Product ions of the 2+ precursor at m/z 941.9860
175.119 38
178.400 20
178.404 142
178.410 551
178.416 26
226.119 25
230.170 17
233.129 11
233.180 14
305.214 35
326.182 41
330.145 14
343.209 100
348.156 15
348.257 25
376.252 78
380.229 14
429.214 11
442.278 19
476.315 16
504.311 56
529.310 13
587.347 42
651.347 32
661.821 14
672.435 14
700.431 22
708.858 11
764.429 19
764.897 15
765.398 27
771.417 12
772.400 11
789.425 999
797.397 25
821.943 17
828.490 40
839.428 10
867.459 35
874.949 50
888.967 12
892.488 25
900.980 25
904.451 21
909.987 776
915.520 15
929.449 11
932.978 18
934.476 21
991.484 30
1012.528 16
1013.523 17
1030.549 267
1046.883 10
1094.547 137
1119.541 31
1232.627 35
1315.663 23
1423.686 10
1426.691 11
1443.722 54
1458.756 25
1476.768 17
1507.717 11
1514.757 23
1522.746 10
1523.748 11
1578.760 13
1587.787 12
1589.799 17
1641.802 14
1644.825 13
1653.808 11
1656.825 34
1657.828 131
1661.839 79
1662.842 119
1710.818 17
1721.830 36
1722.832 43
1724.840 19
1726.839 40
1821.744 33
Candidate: [TMTpro]-AQM[Oxidation]LQSDPYSVPAR
Certainty: almost certain, 99%
Modifications: a TMTpro tag on the N-terminus and oxidation on M3 | Formula: C75[13C]7H132N20[15N]2O26S | Explained intensity: 63% | Backbone bonds with an ion: 11 of 13 | From protein: Vinculin (VCL, P18206) | Neutral mass: 1881.957 Da | Termini: one end was not made by the enzyme
Peak assignments: y1 (175.12), y3 (343.21), y4 (442.28), y5 (529.31), y7 (789.43), y8 (904.45), y9 (991.48), y10 (1119.54), y11 (1232.63), y13 (1507.72), b1 (376.25), b2 (504.31), b3 (651.35), b4 (764.43), b5 (892.49), b7 (1094.55), y3-NH3 (326.18), y7-H2O (771.42), y7-NH3 (772.40), y12-CH4SO (1315.66), y13-CH4SO (1443.72), b3-CH4SO (587.35), b4-CH4SO (700.43), b5-CH4SO (828.49), b6-CH4SO (915.52), b7-CH4SO (1030.55), b10-H2O (1423.69), b11-CH4SO (1476.77), b11-H2O (1522.75), b11-NH3 (1523.75), a1 (348.26), a2 (476.32), parent-CH4SO++ (909.99), parent-H2O++ (932.98), PYS-H2O internal (330.15), PYS internal (348.16), intact tag (305.21)

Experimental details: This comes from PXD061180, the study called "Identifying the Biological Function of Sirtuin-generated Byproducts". The sample was prepared from Homo sapiens. Proteins were cut into peptides with trypsin. Spectra from Orbitrap Fusion Lumos, fragmentation method HCD.